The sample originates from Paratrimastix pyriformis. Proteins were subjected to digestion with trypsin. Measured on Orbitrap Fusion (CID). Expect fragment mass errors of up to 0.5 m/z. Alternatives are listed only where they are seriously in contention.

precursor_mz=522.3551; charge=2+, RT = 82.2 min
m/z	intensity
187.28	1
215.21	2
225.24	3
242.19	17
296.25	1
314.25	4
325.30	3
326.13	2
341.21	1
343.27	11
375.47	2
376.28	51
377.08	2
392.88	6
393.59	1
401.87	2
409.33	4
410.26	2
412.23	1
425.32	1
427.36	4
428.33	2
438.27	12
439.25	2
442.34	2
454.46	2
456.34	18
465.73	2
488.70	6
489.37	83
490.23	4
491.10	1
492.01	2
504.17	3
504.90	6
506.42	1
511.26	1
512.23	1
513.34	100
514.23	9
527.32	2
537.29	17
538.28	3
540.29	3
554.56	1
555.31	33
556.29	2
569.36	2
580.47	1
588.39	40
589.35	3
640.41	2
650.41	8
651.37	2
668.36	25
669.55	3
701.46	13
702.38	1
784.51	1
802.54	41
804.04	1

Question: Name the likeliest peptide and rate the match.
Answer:
- LQTLVLK[TMT6plex] (confidence 0.99)

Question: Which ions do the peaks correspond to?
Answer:
225.24 b2-17
242.19 b2
325.30 b3-18
343.27 b3
376.28 y1
377.08 y1 isotope
438.27 b4-18
456.34 b4
489.37 y2
490.23 y2 isotope
513.34 parent-18^2+
527.32 a5
537.29 b5-18
555.31 b5
556.29 b5 isotope
588.39 y3
589.35 y3 isotope
650.41 b6-18
668.36 b6
669.55 b6 isotope
701.46 y4
702.38 y4 isotope
802.54 y5

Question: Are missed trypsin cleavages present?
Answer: Missed cleavages: none.

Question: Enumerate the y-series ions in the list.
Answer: y1, y2, y3, y4 and y5.